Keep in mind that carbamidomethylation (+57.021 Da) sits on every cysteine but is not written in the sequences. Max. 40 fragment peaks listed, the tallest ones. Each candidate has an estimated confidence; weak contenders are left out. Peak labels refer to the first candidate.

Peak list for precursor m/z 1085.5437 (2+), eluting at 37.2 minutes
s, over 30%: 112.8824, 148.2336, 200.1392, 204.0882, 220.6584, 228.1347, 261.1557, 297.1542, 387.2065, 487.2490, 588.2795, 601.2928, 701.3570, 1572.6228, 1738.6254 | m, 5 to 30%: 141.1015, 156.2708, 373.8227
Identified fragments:
- y2 +NK, 261.1557
- y4 +PE, 487.2490
- y5 +N, 601.2928
- b2 +NL, 228.1347
- b5 +SCL, 588.2795
- b6 +L, 701.3570
- b3-H2O, 297.1542
- a2, 200.1392
- internal CLL, 387.2065
Top candidate: NLSCLLLNGNLELDNPENK 90%
Modified residues: only the fixed ones | Chemical formula: C91H152N26O33S | Calculated monoisotopic mass: 2169.0736 Da | Precursor error: -0.3 ppm | Backbone bonds with an ion: 6 of 18 | Protein: Uncharacterized protein (H312_02789, A0A059EYM2) | Location: 183-201 | Species: Anncaliia algerae | Neutral mass: 2169.073 Da | Order not shown by the fragments: N1-L2, S3-L5, L7-D14, P16-E17, N18-K19

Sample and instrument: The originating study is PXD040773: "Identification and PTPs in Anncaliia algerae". The sample originates from Anncaliia algerae. Recorded for this sample: material: purified polar tubes from germinated spores; extract: sequential extract: 2.5% SDS, then 2.5% SDS with 100 mM DTT. The proteins had been digested by trypsin. Mass spectrometer Q Exactive HF, fragmentation HCD.